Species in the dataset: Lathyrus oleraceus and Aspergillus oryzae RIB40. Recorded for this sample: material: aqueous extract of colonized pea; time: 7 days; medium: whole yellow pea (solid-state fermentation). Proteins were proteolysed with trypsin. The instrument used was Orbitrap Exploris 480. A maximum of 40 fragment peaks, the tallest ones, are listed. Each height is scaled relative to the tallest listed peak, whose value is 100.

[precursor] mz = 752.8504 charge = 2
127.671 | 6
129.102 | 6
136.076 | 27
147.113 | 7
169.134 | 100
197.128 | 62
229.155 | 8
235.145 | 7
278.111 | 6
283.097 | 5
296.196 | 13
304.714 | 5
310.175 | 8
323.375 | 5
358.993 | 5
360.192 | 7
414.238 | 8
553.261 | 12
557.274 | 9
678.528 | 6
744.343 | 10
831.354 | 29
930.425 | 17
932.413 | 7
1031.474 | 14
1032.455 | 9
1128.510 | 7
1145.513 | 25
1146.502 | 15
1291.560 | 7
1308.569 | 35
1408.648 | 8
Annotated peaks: 147.113: y1, 310.175: y2, 553.261: y4, 831.354: y6, 930.425: y7, 1031.474: y8, 1145.513: y9, 1308.569: y10, 197.128: b2, 360.192: b3, 129.102: y1-H2O, 1291.560: y10-NH3, 557.274: b5-H2O, 169.134: a2, 744.343: precursor-NH3(2+), 136.076: imm Y
Assignment: PVYNTVYDENYK
Match probability: 99%
Elemental formula: C69H97N15O23
Explained intensity: 76%
Bonds covered: 8 of 11
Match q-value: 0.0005
Protein's organism: Aspergillus oryzae